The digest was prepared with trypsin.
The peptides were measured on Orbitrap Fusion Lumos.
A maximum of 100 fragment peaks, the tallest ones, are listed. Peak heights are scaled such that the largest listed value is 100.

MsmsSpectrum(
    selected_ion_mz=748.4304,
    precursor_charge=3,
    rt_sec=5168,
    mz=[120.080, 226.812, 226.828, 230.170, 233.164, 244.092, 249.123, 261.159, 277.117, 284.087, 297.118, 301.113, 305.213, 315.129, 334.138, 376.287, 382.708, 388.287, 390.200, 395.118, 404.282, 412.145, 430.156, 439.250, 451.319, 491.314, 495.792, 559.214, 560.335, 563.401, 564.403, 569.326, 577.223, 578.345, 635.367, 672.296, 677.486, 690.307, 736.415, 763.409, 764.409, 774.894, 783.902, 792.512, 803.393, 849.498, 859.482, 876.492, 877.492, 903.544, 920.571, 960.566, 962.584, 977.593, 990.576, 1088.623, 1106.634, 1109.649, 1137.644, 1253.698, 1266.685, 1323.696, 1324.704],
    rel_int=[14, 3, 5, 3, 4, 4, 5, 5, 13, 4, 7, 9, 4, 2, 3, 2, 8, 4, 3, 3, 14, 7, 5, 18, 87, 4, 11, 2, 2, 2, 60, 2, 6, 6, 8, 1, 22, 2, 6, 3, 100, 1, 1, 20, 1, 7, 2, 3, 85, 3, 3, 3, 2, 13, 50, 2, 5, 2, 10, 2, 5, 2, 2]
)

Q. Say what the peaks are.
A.
* 451.319 = y1 +K[TMTpro]
* 564.403 = y2 +L
* 677.486 = y3 +L
* 792.512 = y4 +D
* 920.571 = y5 +Q
* 977.593 = y6 +G
* 1106.634 = y7 +E
* 1253.698 = y8 +F
* 404.282 = b1 +[TMTpro]-V
* 491.314 = b2 +S
* 578.345 = b3 +S
* 635.367 = b4 +G
* 764.409 = b5 +E
* 877.492 = b6 +I
* 990.576 = b7 +L
* 1137.644 = b8 +F
* 1266.685 = b9 +E
* 1323.696 = b10 +G
* 903.544 = y5-NH3
* 960.566 = y6-NH3
* 1088.623 = y7-H2O
* 560.335 = b3-H2O
* 859.482 = b6-H2O
* 376.287 = a1
* 736.415 = a5
* 849.498 = a6
* 962.584 = a7
* 1109.649 = a8
* 233.164 = internal LF-CO
* 244.092 = internal QD
* 249.123 = internal FE-CO
* 261.159 = internal LF
* 277.117 = internal FE
* 297.118 = internal EGQ-H2O
* 301.113 = internal GQD
* 315.129 = internal EGQ
* 334.138 = internal FEG
* 390.200 = internal LFE
* 430.156 = internal EGQD
* 120.080 = imm(F)
* 305.213 = cleaved tag
* 1324.704 = b10 iso1

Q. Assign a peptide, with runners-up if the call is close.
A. [TMTpro]-VSSGEILFEGQDLLK[TMTpro] [almost certain, 99%]

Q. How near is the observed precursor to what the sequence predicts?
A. The theoretical m/z is 748.4308, which gives an error of -0.5 ppm.

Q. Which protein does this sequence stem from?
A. ABC-type dipeptide transport system, ATPase component (dppD, Q6MNM5), residues 66 to 80.

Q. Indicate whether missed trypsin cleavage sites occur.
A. None were missed.

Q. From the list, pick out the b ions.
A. b1, b2, b3, b4, b5, b6, b7, b8, b9 and b10.